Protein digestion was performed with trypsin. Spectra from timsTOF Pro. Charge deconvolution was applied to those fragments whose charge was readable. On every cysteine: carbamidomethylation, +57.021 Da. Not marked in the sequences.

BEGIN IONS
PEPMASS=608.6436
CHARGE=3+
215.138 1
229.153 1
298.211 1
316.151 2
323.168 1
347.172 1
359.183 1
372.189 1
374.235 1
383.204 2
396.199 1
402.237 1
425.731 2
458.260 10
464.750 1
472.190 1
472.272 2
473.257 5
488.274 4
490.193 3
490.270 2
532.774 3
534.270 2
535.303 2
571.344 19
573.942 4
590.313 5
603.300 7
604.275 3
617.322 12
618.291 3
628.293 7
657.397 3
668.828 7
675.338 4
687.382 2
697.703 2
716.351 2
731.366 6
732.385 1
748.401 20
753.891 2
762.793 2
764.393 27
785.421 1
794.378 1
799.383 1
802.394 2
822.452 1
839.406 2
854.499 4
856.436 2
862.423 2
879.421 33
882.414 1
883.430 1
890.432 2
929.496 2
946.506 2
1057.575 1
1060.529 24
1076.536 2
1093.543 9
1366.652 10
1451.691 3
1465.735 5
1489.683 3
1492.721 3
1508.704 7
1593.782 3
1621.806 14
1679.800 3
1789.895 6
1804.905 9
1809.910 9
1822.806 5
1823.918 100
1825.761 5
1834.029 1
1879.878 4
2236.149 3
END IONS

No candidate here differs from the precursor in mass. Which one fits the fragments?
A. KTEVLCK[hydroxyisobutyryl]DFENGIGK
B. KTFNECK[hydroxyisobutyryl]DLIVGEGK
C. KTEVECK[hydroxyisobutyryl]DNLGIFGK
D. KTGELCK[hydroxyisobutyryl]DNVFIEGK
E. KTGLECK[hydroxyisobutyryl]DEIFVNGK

KTEVLCK[hydroxyisobutyryl]DFENGIGK, candidate A. b and y ions that find a matching peak: 15 for A, 1 for B, 4 for C, 1 for D and 2 for E.

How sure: fairly high, 90%
Ion assignments: 374.24 -> y4 | 458.26 -> b4 | 464.75 -> b7-NH3^2+ | 473.26 -> b7^2+ | 488.27 -> y5 | 490.19 -> internal CK[hydroxyisobutyryl]D | 571.34 -> b5 | 617.32 -> y6 | 618.29 -> y10-H2O^2+ | 668.83 -> b10^2+ | 731.37 -> b6 | 764.39 -> y7 | 802.39 -> b13-NH3^2+ | 839.41 -> b14^2+ | 879.42 -> y8 | 1060.53 -> b8 | 1076.54 -> y9-NH3 | 1093.54 -> y9 | 1366.65 -> y11 | 1465.74 -> y12 | 1489.68 -> b12-H2O | 1823.92 -> precursor